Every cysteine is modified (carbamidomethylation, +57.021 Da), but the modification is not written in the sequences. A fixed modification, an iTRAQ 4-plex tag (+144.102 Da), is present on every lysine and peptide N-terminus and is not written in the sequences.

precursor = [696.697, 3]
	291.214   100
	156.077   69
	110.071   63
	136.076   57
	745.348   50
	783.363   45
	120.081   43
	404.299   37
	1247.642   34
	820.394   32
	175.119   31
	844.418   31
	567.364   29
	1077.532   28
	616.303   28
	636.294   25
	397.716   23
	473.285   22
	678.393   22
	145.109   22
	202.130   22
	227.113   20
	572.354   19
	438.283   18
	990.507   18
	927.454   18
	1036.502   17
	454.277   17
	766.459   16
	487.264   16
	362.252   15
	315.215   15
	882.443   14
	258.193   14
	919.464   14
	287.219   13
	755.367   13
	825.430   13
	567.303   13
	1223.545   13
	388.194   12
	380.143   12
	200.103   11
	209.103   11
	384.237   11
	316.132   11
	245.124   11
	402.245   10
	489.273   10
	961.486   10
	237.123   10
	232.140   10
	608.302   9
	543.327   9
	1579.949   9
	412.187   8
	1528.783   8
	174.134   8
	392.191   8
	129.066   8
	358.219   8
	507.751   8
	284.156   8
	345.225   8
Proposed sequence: DQVEEVTYDVAQYIK
Conf.: 0.99
Modifications: only the fixed ones
Theoretical neutral mass: 2087.0666 Da
Intensity explained: 35%
Bond coverage: 10 of 14
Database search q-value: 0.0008
Source protein: Ras association domain-containing protein 2 (Rassf2, Q8BMS9)
Protein's organism: Mus musculus
Precursor neutral mass: 2087.069 Da
Fragment ions: Imm-Y at 136.076 | whole tag at 145.109 | a1 at 232.140 | y1 at 291.214 | internal-TYD at 380.143 | b2 at 388.194 | y2 at 404.299 | b3 at 487.264 | y3 at 567.364 | b4 at 616.303 | y4-NH3 at 678.393 | b5 at 745.348 | y5 at 766.459 | b6 at 844.418 | b7-H2O at 927.454 | b9 at 1223.545

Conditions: organism=Mus musculus. Experimental condition: material: sperm; itraq mix: Cmtm4 knockout and wild type. The peptides come from proteins digested with trypsin. Measurements were performed with Q Exactive as the instrument.